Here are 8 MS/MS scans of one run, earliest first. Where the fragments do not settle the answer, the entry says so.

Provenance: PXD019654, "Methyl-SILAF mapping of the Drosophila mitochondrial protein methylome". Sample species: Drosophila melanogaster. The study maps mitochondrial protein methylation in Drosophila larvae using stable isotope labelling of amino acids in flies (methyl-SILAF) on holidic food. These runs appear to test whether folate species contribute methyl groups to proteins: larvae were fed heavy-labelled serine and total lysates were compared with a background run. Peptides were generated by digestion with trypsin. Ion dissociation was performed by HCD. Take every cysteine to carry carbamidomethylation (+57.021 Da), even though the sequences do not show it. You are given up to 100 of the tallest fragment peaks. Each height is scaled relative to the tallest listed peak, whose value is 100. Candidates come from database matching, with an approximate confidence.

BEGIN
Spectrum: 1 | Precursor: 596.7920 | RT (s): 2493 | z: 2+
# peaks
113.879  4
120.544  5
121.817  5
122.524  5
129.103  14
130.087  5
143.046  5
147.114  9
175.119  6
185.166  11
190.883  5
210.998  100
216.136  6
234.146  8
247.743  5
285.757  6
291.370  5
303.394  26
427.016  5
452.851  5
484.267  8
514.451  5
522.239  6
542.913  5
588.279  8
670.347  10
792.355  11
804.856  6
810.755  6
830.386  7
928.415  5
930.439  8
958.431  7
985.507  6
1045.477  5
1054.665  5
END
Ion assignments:
| m/z | ion |
|---|---|
| 147.11 | y1+ |
| 234.15 | y2+ |
| 522.24 | y4+ |
| 484.27 | b4+ |
| 670.35 | b5+ |
| 830.39 | b6+ |
| 958.43 | b7+ |
| 1045.48 | b8+ |
| 129.10 | y1-H2O+ |
| 130.09 | y1-NH3+ |
| 216.14 | y2-H2O+ |
| 930.44 | a7+ |
Top candidate: RAQQWCQSK as its M+1 isotope
Estimated probability: 99%
Other possibilities: nothing close
Calculated mass: 1190.5615 Da
Bond coverage: 5 of 8

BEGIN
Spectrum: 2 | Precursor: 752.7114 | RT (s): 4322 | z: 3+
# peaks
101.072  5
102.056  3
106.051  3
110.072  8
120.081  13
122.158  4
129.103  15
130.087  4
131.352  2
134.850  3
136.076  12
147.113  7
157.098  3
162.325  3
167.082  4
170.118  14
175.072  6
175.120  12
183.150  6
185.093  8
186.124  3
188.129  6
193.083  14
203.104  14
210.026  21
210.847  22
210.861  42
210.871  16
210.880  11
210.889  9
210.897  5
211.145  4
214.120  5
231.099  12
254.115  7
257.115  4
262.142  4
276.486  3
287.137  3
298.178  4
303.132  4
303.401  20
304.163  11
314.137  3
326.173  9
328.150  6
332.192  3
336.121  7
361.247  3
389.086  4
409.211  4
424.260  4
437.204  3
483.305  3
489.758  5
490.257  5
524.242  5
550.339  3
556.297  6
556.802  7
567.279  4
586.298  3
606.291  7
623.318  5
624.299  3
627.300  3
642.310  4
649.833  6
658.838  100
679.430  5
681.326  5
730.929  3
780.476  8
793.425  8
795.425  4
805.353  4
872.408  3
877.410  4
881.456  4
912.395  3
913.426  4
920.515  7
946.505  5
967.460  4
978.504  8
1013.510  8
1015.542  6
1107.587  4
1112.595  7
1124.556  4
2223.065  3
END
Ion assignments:
| m/z | ion |
|---|---|
| 106.05 | y1+ |
| 193.08 | y2+ |
| 1015.54 | y10+ |
| 1112.60 | y11+ |
| 556.80 | y11++ |
| 231.10 | b2+ |
| 328.15 | b3+ |
| 627.30 | b6+ |
| 872.41 | b9+ |
| 175.07 | y2-H2O+ |
| 303.13 | y3-H2O+ |
| 203.10 | a2+ |
| 101.07 | Q immonium |
| 102.06 | E immonium |
Top candidate: TEPLDAGSTPSSPPTKPVTAQSS as its M+1 isotope
Estimated probability: 90%
Other possibilities: nothing close
Calculated mass: 2254.0965 Da
Bond coverage: 8 of 22

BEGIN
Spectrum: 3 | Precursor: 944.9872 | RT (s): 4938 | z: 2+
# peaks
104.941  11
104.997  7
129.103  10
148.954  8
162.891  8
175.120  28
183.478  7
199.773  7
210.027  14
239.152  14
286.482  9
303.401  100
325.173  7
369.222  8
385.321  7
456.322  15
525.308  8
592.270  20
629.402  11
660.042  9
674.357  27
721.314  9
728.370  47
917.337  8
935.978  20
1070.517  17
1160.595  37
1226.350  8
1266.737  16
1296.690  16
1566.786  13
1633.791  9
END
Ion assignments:
| m/z | ion |
|---|---|
| 175.12 | y1+ |
| 592.27 | y6+ |
| 721.31 | y7+ |
| 1160.60 | y11+ |
| 728.37 | b7+ |
| 1296.69 | b12+ |
| 239.15 | b2-NH3+ |
| 1566.79 | b16-H2O+ |
| 935.98 | parent-NH3++ |
Top candidate: VRVNGSDLNIVESGSGER as its M+1 isotope
Estimated probability: 60%
Other possibilities: nothing close

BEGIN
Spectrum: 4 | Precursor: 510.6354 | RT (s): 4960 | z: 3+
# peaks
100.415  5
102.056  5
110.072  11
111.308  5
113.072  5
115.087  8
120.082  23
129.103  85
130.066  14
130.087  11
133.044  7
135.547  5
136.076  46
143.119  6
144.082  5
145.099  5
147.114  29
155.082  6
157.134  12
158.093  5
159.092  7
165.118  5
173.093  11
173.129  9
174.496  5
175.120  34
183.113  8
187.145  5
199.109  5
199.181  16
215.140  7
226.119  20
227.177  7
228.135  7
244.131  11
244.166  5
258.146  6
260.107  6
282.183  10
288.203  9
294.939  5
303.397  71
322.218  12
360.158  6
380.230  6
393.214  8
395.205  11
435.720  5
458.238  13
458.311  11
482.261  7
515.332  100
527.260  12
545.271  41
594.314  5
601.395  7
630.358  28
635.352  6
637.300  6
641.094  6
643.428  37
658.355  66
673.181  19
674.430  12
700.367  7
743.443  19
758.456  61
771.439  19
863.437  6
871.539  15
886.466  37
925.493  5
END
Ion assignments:
| m/z | ion |
|---|---|
| 175.12 | y1+ |
| 288.20 | y2+ |
| 458.31 | y4+ |
| 515.33 | y5+ |
| 643.43 | y6+ |
| 322.22 | y6++ |
| 758.46 | y7+ |
| 871.54 | y8+ |
| 458.24 | b4+ |
| 545.27 | b5+ |
| 658.36 | b6+ |
| 771.44 | b7+ |
| 886.47 | b8+ |
| 158.09 | y1-NH3+ |
| 527.26 | b5-H2O+ |
| 630.36 | a6+ |
| 743.44 | a7+ |
| 145.10 | int. TA-CO |
| 155.08 | int. TA-H2O |
| 173.09 | int. TA |
| 199.18 | int. IL-CO |
| 227.18 | int. IL |
| 228.14 | int. GGI |
| 244.13 | int. DK |
| 102.06 | E immonium |
Top candidate: RTAESILDKGGIIR as its M+1 isotope
Estimated probability: 99%
Other possibilities: nothing close
Calculated mass: 1527.8733 Da
Bond coverage: 9 of 13

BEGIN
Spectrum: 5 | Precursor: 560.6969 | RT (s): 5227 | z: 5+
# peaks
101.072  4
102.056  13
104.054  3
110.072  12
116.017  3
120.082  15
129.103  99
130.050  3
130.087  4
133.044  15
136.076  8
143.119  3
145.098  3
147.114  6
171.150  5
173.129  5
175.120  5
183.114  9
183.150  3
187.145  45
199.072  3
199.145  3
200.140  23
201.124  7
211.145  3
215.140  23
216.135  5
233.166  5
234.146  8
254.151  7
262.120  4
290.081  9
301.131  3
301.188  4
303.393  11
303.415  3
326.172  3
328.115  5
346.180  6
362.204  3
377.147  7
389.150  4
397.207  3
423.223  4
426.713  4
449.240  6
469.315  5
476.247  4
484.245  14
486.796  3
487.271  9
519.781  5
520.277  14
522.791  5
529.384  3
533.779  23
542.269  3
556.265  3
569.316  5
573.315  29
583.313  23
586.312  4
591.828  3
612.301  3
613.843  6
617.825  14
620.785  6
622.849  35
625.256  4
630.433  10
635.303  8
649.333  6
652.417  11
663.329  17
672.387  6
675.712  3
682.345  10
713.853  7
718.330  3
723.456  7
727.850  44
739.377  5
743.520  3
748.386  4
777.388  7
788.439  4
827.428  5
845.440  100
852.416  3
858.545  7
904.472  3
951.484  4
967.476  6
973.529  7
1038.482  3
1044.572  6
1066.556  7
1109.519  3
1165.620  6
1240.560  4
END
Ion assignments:
| m/z | ion |
|---|---|
| 147.11 | y1+ |
| 234.15 | y2+ |
| 362.20 | y3+ |
| 449.24 | y4+ |
| 520.28 | y5+ |
| 635.30 | y6+ |
| 748.39 | y7+ |
| 845.44 | y8+ |
| 423.22 | y8++ |
| 973.53 | y9+ |
| 487.27 | y9++ |
| 1044.57 | y10+ |
| 522.79 | y10++ |
| 573.32 | y11++ |
| 622.85 | y12++ |
| 672.39 | y13++ |
| 215.14 | b2+ |
| 346.18 | b3+ |
| 967.48 | b9+ |
| 484.25 | b9++ |
| 1066.56 | b10+ |
| 533.78 | b10++ |
| 1165.62 | b11+ |
| 583.31 | b11++ |
| 663.33 | b12++ |
| 727.85 | b13++ |
| 777.39 | b14++ |
| 129.10 | y1-H2O+ |
| 130.09 | y1-NH3+ |
| 216.14 | y2-H2O+ |
| 827.43 | y8-H2O+ |
| 613.84 | y12-H2O++ |
| 187.15 | a2+ |
| 171.15 | int. VV-CO |
| 173.13 | int. VT-CO |
| 183.11 | int. VT-H2O |
| 183.15 | int. PL-CO |
| 199.15 | int. VV |
| 200.14 | int. AK |
| 201.12 | int. VT |
| 211.15 | int. PL |
| 290.08 | int. CE |
| 301.19 | int. TAK |
| 326.17 | int. PLD |
| 389.15 | int. VCE |
| 397.21 | int. PLDA |
| 612.30 | int. PLDASQ |
| 101.07 | Q immonium |
| 102.06 | E immonium |
| 104.05 | M immonium |
| 110.07 | H immonium |
| 133.04 | C(cam) immonium |
Top candidate: TIMAAHRGEVVCEVVTAKPLDASQSK as its M+2 isotope
Estimated probability: 99%
Other possibilities: nothing close
Calculated mass: 2796.4262 Da
Bond coverage: 19 of 25

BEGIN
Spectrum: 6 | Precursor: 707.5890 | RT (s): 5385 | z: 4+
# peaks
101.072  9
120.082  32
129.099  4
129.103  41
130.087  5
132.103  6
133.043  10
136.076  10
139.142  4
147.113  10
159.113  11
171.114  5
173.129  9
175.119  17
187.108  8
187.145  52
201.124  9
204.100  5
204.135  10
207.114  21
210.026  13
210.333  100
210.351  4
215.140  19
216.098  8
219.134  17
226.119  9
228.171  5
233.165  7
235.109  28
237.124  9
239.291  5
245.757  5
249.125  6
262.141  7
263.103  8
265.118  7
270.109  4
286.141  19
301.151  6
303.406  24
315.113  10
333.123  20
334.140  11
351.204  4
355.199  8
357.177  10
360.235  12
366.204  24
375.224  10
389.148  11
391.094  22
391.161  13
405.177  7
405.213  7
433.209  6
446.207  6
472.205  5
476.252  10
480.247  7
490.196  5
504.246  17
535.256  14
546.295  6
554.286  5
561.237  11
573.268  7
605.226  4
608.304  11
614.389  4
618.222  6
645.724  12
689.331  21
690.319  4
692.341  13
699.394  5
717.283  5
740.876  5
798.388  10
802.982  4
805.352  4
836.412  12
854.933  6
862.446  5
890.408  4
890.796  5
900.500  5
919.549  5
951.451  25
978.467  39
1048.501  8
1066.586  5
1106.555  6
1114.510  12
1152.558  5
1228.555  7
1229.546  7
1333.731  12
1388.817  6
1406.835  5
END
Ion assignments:
| m/z | ion |
|---|---|
| 175.12 | y1+ |
| 360.24 | y3+ |
| 546.30 | y5+ |
| 978.47 | y9+ |
| 1106.56 | y10+ |
| 740.88 | y14++ |
| 798.39 | y15++ |
| 854.93 | y16++ |
| 215.14 | b2+ |
| 490.20 | b4+ |
| 605.23 | b5+ |
| 187.15 | a2+ |
| 133.04 | C(cam) immonium |
| 136.08 | Y immonium |
Top candidate: TICDDINTNALDTSSVKPGYDADGKR as its M+1 isotope
Estimated probability: 80%
Other possibilities: TICDDIN[Deamidated]TNALDTSSVKPGYDADGKR [5%]
The extra dalton could be deamidation or an isotope peak.

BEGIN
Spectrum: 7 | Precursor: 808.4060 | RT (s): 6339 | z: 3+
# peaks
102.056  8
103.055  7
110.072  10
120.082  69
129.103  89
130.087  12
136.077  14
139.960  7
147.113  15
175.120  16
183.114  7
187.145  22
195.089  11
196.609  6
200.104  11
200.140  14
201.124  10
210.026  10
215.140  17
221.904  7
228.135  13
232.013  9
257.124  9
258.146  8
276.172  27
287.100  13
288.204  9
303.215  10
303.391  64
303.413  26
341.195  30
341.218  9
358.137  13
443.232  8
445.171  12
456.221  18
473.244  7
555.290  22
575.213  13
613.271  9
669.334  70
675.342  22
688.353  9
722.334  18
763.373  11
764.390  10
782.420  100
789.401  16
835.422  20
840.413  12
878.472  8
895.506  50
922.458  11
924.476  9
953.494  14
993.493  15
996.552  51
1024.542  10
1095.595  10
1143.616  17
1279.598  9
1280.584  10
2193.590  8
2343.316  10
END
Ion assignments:
| m/z | ion |
|---|---|
| 147.11 | y1+ |
| 341.20 | y3+ |
| 456.22 | y4+ |
| 555.29 | y5+ |
| 669.33 | y6+ |
| 782.42 | y7+ |
| 895.51 | y8+ |
| 996.55 | y9+ |
| 1143.62 | y10+ |
| 276.17 | b2+ |
| 722.33 | b6+ |
| 835.42 | b7+ |
| 922.46 | b8+ |
| 993.49 | b9+ |
| 129.10 | y1-H2O+ |
| 130.09 | y1-NH3+ |
| 878.47 | y8-NH3+ |
| 183.11 | int. LS-H2O |
| 187.15 | int. TL-CO |
| 195.09 | int. GH |
| 200.14 | int. IN-CO |
| 201.12 | int. LS |
| 215.14 | int. TL |
| 228.14 | int. IN |
| 258.15 | int. KE |
| 287.10 | int. GND |
| 341.22 | int. IIN |
| 358.14 | int. AGND |
| 102.06 | E immonium |
| 110.07 | H immonium |
| 120.08 | F immonium |
Top candidate: FKESETLSAGNDFTIINVDGHK as its M+1 isotope
Estimated probability: 98%
Other possibilities: nothing close
Calculated mass: 2421.1812 Da
Bond coverage: 14 of 21

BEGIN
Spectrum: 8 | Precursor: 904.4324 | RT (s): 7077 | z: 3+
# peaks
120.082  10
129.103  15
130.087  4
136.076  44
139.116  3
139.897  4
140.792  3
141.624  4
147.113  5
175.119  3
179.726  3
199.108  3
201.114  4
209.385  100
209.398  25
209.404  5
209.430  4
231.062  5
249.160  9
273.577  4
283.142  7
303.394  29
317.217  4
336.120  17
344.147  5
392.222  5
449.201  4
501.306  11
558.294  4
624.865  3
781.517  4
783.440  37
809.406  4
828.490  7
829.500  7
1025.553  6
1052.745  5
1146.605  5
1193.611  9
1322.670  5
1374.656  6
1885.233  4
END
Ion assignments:
| m/z | ion |
|---|---|
| 147.11 | y1+ |
| 317.22 | y3+ |
| 501.31 | y5+ |
| 783.44 | y8+ |
| 392.22 | y8++ |
| 1025.55 | y10+ |
| 336.12 | b3+ |
| 449.20 | b4+ |
| 129.10 | y1-H2O+ |
| 130.09 | y1-NH3+ |
| 283.14 | int. PAN |
| 120.08 | F immonium |
| 136.08 | Y immonium |
Top candidate: GDYIGEDYFGNKYYEIPANPSIGK as its M+1 isotope
Estimated probability: 85%
Other possibilities: nothing close
Calculated mass: 2709.2599 Da
Bond coverage: 7 of 23